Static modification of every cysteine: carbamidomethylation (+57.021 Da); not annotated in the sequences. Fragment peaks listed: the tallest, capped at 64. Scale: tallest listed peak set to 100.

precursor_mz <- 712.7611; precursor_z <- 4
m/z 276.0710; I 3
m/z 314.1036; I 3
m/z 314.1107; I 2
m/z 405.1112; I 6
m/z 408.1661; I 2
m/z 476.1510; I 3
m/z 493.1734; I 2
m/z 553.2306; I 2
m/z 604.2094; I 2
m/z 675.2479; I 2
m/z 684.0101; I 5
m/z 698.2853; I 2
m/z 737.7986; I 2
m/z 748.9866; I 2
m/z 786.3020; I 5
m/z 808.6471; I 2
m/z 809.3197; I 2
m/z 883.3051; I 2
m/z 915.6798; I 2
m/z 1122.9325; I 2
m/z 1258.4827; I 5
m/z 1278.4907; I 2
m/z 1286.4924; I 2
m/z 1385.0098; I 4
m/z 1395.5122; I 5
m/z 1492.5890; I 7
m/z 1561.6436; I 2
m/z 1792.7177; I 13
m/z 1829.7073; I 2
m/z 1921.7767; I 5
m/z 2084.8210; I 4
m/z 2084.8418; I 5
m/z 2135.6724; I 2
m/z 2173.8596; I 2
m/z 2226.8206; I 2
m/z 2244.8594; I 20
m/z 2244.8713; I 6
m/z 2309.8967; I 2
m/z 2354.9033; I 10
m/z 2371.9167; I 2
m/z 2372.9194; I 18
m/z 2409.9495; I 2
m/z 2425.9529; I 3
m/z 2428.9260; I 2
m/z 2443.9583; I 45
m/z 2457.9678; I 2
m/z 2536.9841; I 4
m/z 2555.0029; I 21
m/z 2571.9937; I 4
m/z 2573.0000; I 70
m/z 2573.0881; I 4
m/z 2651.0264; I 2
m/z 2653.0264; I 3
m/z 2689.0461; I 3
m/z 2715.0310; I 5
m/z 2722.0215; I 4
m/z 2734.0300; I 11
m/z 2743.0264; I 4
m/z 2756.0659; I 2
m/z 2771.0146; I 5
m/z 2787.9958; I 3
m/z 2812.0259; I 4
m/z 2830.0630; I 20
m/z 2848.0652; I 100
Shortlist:
1) DCEAQCYEHYPHSCKGECEHHD 0.99
PTMs: only the fixed ones
Elemental formula: C114H158N36O43S4
Calculated monoisotopic mass: 2847.0166 Da
Precursor mass error: -0.5 ppm
Matched intensity: 71%
Bond coverage: 13 of 21
Termini: one end was not made by the enzyme
Stretches of unproven order: H9-Y10, P11-H12, S13-K15, G16-E19
What each peak is: b2 276.0710, b3 405.1112, y3 408.1661, b4 476.1510, b5 604.2094, y21++++ 684.0101, y12-H2O++ 737.7986, y7 883.3051, y17++ 1122.9325, y10 1258.4827, y20-NH3++ 1278.4907, y12 1492.5890, y14 1792.7177, y15 1921.7767, y16 2084.8210, y17 2244.8594, y18-H2O 2354.9033, y18 2372.9194, y19-H2O 2425.9529, y19 2443.9583, y20-H2O 2555.0029, y20 2573.0000, b21 2715.0310, parent 2848.0652

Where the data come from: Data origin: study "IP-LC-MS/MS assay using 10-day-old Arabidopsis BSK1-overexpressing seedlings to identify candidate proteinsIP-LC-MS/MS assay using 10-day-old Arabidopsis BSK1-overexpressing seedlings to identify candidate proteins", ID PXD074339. The biological source of the sample is Arabidopsis thaliana. Recorded for this sample: material: seedlings; time: 10 days; extract: anti-GFP immunoprecipitation. The protein sample was treated with trypsin for digestion. Data were collected with CID fragmentation on timsTOF Pro.